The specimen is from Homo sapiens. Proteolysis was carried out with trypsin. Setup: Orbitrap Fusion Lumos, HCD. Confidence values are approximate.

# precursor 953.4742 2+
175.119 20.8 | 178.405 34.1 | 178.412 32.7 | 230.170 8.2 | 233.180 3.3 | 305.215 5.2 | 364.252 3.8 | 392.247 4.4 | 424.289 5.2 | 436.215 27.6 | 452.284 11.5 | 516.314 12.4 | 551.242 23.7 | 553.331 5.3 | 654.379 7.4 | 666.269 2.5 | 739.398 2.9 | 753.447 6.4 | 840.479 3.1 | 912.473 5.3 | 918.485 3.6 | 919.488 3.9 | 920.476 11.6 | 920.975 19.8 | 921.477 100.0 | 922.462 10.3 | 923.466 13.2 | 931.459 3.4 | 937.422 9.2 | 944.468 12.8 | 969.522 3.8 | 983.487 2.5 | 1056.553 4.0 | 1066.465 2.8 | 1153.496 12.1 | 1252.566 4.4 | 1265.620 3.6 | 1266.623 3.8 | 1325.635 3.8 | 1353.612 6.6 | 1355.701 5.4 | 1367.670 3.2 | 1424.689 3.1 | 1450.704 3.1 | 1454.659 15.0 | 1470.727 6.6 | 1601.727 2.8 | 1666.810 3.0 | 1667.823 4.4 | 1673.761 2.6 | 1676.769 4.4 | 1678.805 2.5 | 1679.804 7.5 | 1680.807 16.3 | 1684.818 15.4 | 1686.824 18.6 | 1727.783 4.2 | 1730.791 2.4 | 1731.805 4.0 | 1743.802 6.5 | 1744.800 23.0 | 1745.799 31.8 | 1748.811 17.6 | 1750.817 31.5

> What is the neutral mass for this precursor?
Using (m/z − 1.00728) × 2, the mass is 1904.934 Da.

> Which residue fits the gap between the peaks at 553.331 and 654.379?
The difference is 101.048, which corresponds to threonine (T), residue mass 101.048.

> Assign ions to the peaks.
y_1 = 175.12 | tag ion = 305.22 | a_1 = 424.29 | y_4 = 436.22 | b_1 = 452.28 | y_5 = 551.24 | b_2 = 553.33 | b_3 = 654.38 | y_6 = 666.27 | b_4 = 753.45 | b_5 = 840.48 | y_9 = 937.42 | precursor-18^2 = 944.47 | b_6 = 969.52 | b_7 = 1056.55 | y_10 = 1066.47 | y_11 = 1153.50 | y_12 = 1252.57 | y_13 = 1353.61 | b_10 = 1355.70 | y_14 = 1454.66 | b_11 = 1470.73

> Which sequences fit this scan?
(+304.21)-FTTVSESLADDSSSR, 99%

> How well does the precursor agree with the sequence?
+2.6 ppm, based on a calculated m/z of 953.4717.

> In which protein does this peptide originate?
Lysine-specific demethylase 3B (KDM3B, Q7LBC6), residues 540 to 554.